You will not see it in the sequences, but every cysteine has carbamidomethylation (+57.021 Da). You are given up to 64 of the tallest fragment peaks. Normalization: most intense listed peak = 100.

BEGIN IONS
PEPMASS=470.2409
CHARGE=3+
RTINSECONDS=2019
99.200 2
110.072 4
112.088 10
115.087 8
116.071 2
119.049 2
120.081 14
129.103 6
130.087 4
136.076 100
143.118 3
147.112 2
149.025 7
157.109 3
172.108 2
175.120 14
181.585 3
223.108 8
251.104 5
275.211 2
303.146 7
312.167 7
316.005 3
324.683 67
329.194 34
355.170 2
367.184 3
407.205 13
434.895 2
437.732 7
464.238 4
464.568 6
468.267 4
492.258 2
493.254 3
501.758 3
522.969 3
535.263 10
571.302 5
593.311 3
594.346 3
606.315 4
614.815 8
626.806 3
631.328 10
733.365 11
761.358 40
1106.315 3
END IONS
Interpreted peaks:
y1: 175.120
y3: 329.194
y5^2: 324.683
y7^2: 437.732
y8^2: 501.758
b2: 251.104
b3: 407.205
b4: 535.263
b6: 761.358
y1-H2O: 157.109
y3-NH3: 312.167
y4-NH3: 468.267
y5-NH3: 631.328
y9-NH3^2: 571.302
y10-NH3^2: 614.815
a2: 223.108
a6: 733.365
p-H2O^3: 464.238
p-NH3^3: 464.568
immonium R-NH3: 112.088
immonium Y: 136.076
Proposed peptide: YSRQPEYRPGR (almost certain, 99%)
Elemental formula: C61H93N21O18
Theoretical neutral mass: 1407.7007 Da
Source protein: Uncharacterized protein (LtaPh_1311000, A0A640KBD2)
Position in protein: 257-267
Protein's organism: Leishmania tarentolae
Neutral mass: 1407.701 Da
Stretches of unproven order: Y1-S2, P5-E6, Y7-R8, P9-G10

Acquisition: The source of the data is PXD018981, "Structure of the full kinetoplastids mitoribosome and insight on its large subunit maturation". Species listed for the study: Leishmania tarentolae and Trypanosoma cruzi cruzi. Enzyme: trypsin. The instrument was Q Exactive.